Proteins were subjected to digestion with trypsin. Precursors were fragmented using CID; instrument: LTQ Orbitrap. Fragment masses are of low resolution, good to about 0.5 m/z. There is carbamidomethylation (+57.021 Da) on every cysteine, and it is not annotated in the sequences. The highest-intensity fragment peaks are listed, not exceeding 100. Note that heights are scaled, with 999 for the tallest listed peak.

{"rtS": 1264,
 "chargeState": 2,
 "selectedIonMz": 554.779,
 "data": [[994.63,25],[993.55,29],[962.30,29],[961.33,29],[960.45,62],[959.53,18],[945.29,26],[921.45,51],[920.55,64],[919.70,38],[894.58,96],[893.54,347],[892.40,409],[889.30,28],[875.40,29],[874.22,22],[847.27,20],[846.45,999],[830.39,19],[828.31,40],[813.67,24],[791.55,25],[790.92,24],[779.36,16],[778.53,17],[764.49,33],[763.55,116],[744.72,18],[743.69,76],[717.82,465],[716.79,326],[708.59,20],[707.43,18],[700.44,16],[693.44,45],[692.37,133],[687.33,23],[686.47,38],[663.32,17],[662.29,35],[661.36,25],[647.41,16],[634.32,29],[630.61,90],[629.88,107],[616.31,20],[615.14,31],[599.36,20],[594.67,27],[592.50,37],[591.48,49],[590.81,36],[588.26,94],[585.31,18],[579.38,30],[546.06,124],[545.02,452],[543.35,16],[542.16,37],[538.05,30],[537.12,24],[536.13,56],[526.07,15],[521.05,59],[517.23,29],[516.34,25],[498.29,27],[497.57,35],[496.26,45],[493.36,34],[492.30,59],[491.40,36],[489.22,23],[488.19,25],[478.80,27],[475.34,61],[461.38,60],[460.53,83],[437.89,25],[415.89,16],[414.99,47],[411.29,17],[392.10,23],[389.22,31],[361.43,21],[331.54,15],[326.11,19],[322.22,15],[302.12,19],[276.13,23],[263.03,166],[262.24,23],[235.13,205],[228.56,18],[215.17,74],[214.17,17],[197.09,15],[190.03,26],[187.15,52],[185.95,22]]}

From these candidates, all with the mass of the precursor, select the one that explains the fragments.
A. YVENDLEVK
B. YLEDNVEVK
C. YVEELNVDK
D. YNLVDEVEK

C fits best.

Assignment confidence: 99%
Annotation:
235.13	a2
262.24	y2
263.03	b2
392.10	b3
475.34	y4
588.26	y5
634.32	b5
828.31	y7-H2O
846.45	y7
962.30	b8